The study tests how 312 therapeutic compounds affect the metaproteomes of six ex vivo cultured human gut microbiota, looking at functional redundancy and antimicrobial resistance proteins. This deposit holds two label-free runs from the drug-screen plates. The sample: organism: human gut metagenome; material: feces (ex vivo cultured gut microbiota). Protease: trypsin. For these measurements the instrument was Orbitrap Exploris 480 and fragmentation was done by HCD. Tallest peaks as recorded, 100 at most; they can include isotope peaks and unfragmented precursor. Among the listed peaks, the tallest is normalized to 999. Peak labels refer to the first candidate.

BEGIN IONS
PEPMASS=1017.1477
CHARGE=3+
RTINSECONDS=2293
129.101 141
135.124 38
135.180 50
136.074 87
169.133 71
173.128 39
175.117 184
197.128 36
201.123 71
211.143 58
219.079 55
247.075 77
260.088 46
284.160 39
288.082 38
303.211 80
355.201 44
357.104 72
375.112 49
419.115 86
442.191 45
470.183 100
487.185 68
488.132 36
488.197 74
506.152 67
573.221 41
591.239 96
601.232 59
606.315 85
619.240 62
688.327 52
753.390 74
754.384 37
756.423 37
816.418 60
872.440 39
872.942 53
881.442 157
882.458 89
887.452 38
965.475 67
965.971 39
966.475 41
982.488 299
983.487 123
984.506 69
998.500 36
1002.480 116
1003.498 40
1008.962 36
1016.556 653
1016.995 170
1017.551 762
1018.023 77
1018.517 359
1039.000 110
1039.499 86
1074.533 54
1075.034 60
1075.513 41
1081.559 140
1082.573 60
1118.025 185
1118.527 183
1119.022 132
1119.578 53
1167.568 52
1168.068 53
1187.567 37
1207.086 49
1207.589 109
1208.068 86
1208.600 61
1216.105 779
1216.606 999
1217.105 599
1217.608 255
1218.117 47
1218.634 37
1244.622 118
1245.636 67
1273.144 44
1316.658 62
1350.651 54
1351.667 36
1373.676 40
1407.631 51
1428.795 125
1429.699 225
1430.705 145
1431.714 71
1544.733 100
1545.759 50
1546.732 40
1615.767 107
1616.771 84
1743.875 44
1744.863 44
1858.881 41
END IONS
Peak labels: {"175.12": "y1", "303.21": "y2", "753.39": "y6", "881.44": "y8", "982.49": "y9", "1081.56": "y10", "1244.62": "y11", "1429.70": "y13", "1544.73": "y14", "1615.77": "y15", "1743.88": "y16", "872.44": "y16++", "1858.88": "y17", "965.48": "y18++", "1039.00": "y19++", "1074.53": "y20++", "1118.03": "y21++", "1167.57": "y22++", "1216.11": "y23++", "1373.68": "y26++", "247.08": "b2", "419.12": "b4", "506.15": "b5", "619.24": "b6", "1207.09": "y23-H2O++", "1207.59": "y23-NH3++", "601.23": "b6-H2O", "219.08": "a2", "591.24": "a6", "169.13": "int PV-CO", "173.13": "int SL-CO", "197.13": "int PV", "201.12": "int SL", "211.14": "int LP", "260.09": "int GDS", "284.16": "int PVS", "288.08": "int DGD", "375.11": "int DGDS", "136.07": "Imm-Y", "872.94": "y16++ 13C", "965.97": "y18++ 13C", "966.48": "y18++ 13C2", "983.49": "y9 13C", "1039.50": "y19++ 13C", "1075.03": "y20++ 13C", "1118.53": "y21++ 13C", "1119.02": "y21++ 13C2", "1168.07": "y22++ 13C", "1216.61": "y23++ 13C", "1217.11": "y23++ 13C2", "1217.61": "y23++ 13C3", "1245.64": "y11 13C", "1430.71": "y13 13C", "1431.71": "y13 13C2", "1616.77": "y15 13C"}
Sequence: MDGDSLPVSAFADKADGQYVTGASAYEKR
Conf.: 0.99
Calculated monoisotopic mass: 3048.4135 Da
Intensity explained: 62%
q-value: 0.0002